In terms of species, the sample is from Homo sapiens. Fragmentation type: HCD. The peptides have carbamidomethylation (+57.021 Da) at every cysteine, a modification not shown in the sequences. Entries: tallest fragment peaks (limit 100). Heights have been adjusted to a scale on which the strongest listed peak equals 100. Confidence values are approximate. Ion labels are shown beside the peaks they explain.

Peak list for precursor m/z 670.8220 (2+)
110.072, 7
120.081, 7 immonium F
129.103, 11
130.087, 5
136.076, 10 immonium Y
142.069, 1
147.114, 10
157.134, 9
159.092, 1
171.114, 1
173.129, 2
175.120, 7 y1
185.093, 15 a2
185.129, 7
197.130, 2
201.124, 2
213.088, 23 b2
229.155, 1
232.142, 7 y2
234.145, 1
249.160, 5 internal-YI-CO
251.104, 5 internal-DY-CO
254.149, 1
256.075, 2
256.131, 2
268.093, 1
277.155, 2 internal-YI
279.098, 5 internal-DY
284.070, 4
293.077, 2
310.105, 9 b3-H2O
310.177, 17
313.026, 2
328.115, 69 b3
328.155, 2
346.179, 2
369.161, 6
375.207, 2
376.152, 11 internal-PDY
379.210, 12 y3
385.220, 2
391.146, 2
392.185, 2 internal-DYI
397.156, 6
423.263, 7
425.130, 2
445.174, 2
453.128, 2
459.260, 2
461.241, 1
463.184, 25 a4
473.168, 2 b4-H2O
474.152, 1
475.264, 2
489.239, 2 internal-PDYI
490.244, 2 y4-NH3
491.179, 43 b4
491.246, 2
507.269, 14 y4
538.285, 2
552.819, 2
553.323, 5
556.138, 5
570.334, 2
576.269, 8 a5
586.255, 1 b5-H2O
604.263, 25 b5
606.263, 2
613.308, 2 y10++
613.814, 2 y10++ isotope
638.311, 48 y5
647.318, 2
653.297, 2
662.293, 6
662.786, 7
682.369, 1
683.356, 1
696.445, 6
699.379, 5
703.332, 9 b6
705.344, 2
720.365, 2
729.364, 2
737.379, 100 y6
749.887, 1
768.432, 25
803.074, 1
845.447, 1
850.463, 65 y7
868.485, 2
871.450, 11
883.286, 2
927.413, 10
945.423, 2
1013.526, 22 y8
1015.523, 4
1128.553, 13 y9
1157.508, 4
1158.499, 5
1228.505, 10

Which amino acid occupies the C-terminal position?
R, that is, arginine.

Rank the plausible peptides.
DPDYIVMQFGR
Est. probability: 0.99

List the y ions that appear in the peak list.
y1, y2, y3, y4, y5, y6, y7, y8, y9 and y10.